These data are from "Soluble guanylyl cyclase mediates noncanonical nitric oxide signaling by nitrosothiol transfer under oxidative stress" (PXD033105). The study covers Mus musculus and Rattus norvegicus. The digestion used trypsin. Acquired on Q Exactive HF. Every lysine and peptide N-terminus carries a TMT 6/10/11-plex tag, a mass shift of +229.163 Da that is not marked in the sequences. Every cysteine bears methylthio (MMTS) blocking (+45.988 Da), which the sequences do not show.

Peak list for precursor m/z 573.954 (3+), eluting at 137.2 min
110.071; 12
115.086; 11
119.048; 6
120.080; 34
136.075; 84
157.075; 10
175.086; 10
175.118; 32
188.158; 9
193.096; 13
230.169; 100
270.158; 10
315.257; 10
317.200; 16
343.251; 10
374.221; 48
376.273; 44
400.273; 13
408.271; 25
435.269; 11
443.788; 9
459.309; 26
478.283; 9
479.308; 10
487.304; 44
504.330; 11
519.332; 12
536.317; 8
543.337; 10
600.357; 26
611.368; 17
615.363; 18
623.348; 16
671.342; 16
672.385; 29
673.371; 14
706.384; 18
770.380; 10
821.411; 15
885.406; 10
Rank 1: SGLQGYDM[Oxidation]STFIR [0.99]
Monoisotopic mass: 1718.8501 Da | Share of listed intensity explained: 62% | Cleavages seen: 11 of 12 | Neutral mass: 1718.840 Da
Annotation: 175.118 y(1), 435.269 y(3), 536.317 y(4), 623.348 y(5), 770.380 y(6), 885.406 y(7), 317.200 b(1), 374.221 b(2), 487.304 b(3), 615.363 b(4), 672.385 b(5), 706.384 y(6)-CH4SO, 821.411 y(7)-CH4SO, 459.309 a(3), 120.080 Imm-F, 136.075 Imm-Y, 230.169 cleaved tag